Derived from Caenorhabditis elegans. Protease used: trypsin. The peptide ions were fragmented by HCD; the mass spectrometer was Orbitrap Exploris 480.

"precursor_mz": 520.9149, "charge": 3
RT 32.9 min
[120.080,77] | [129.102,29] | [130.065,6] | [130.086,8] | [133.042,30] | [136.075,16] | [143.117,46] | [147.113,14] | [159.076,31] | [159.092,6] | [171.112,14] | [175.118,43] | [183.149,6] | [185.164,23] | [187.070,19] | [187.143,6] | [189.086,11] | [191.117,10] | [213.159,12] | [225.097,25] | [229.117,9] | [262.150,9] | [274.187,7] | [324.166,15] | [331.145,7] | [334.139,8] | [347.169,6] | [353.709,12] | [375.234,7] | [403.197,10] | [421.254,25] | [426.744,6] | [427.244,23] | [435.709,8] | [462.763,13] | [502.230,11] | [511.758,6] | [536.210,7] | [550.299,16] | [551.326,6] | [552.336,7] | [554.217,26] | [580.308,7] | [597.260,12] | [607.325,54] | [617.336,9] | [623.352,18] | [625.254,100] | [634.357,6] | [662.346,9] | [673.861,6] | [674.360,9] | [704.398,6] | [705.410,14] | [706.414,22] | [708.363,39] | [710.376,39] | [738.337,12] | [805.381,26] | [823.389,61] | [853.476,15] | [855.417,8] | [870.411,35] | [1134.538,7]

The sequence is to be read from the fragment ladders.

Precursor neutral mass is 1559.723 Da (m/z 520.9149, charge state 3+).

Here is the y series, read from the C-terminus and starting from water plus a proton (19.018):
y1 175.118: +156.100 = R
y2 274.187: +99.069 = V
y3 421.254: +147.067 = F
y4 550.299: +129.045 = E
y6 708.363: +158.064 = a gap, perhaps A + S, or G + T
y7 823.389: +115.026 = D
Delta mass, final y ion to intact peptide (MH+): 737.34 = a gap, left open

b ladder as read from the N-terminus, with a proton (1.007) as the base:
b2 225.097: +224.090 = a gap, perhaps H + S
b3 324.166: +99.069 = V
b5 554.217: +230.051 = a gap consistent with D + D
b6 625.254: +71.037 = A
b7 738.337: +113.083 = L/I

Sequence with mass gaps: <224.090>V<230.051>ALD<158.064>EFVR. Each L may be isoleucine.

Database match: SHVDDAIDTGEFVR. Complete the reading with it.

Gap 224.090 -> SH (224.091)
Gap 230.051 -> DD (230.054)
Gap 158.064 -> TG (158.069)
The peptide's calculated mass is 1559.722 Da.

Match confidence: confident, 99%
Peaks accounted for:
mz,ion
120.080,immonium F
159.076,TG internal
175.118,y1
187.070,DA internal
225.097,b2
229.117,ID internal
274.187,y2
324.166,b3
334.139,GEF internal
403.197,y7-H2O 2+
421.254,y3
536.210,b5-H2O
550.299,y4
554.217,b5
597.260,a6
625.254,b6
708.363,y6
738.337,b7
805.381,y7-H2O
823.389,y7